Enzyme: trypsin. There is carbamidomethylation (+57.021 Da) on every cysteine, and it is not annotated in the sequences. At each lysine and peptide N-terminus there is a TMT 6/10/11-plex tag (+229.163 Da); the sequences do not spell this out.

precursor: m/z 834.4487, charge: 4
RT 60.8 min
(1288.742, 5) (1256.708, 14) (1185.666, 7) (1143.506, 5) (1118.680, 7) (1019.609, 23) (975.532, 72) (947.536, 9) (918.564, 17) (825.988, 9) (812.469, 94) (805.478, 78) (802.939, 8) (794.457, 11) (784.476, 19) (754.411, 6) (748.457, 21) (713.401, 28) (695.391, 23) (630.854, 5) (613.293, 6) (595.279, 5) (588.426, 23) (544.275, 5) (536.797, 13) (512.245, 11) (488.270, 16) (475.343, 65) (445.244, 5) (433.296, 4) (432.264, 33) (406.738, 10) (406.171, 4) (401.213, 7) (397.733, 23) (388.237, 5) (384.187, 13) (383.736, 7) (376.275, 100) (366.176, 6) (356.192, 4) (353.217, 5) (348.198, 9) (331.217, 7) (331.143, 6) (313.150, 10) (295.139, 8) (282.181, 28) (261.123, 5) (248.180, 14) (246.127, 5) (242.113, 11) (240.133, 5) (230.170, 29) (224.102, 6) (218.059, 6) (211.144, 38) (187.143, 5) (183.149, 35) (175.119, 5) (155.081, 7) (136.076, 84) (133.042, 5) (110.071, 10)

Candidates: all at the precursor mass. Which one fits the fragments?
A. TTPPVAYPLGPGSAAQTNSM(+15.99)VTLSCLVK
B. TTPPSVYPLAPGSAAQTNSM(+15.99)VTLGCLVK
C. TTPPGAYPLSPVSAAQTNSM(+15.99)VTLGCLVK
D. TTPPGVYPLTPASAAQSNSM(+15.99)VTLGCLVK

B: TTPPSVYPLAPGSAAQTNSM(+15.99)VTLGCLVK. Matched b and y ions: 6 for A, 15 for B, 10 for C and 11 for D.

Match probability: 98%
Peaks accounted for: 376.275 (y1+), 812.469 (b6+), 136.076 (immonium Y), 805.478 (y5+), 975.532 (b7+), 475.343 (y2+), 211.144 (int. PL), 183.149 (int. PL-CO), 432.264 (b2+), 230.170 (cleaved tag), 713.401 (b5+), 282.181 (int. PLA), 588.426 (y3+), 695.391 (b5-H2O+), 1019.609 (y7+), 748.457 (y4+), 784.476 (a6+), 918.564 (y6+), 1256.708 (b10+), 384.187 (int. PGSAA), 242.113 (int. PGS), 794.457 (b6-H2O+), 512.245 (int. PGSAAQ), 313.150 (int. APGS), 947.536 (a7+), 331.217 (b1+), 1118.680 (y8+), 155.081 (int. PG), 1185.666 (b9+), 224.102 (int. PGS-H2O), 218.059 (int. GC), 331.143 (int. LGC), 544.275 (int. PPSVY), 1288.742 (y10-CH4SO+), 261.123 (int. YP), 133.042 (immonium C(cam)), 445.244 (int. YPLA)